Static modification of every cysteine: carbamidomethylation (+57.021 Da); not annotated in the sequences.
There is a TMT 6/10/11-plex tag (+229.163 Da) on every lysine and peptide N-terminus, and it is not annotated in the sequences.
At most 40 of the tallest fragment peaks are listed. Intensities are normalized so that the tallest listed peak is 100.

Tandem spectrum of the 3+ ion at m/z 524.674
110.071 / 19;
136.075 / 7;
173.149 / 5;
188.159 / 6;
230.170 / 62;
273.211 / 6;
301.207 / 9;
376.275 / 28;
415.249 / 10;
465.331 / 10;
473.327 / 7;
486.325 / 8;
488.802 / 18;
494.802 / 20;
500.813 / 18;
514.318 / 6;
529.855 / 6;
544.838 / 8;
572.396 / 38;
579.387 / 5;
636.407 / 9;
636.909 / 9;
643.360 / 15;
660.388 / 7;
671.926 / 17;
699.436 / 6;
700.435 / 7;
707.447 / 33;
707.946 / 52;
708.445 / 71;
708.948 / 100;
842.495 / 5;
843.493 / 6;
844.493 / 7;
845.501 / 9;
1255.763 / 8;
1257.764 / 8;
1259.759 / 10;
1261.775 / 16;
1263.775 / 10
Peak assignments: 376.28 = y1 +K, 572.40 = y3 +PV, 465.33 = y4++ +K, 529.86 = y5++ +E, 579.39 = y6++ +V, 636.41 = y7++ +N, 301.21 = b1 +A, 415.25 = b2 +N, 514.32 = b3 +V, 643.36 = b4 +E, 500.81 = b5++ +K, 273.21 = a1, 486.33 = a3, 230.17 = intact tag, 636.91 = y7++ 13C
Hits:
#1 ANVEKPVK	firm
PTMs: only the fixed ones | Monoisotopic mass: 1571.0015 Da | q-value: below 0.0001 | Residues whose order the peaks leave open: P6-V7

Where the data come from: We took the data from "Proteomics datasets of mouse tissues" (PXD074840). The biological material was derived from Mus musculus. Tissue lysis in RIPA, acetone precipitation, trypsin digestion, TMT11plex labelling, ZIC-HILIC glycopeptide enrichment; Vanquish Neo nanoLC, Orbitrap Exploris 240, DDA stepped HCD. Sample details: strain: C57BL/6N; sex: male and female mixed in TMT set. Enzyme: trypsin. Which instrument and fragmentation? Orbitrap Exploris 240 and HCD.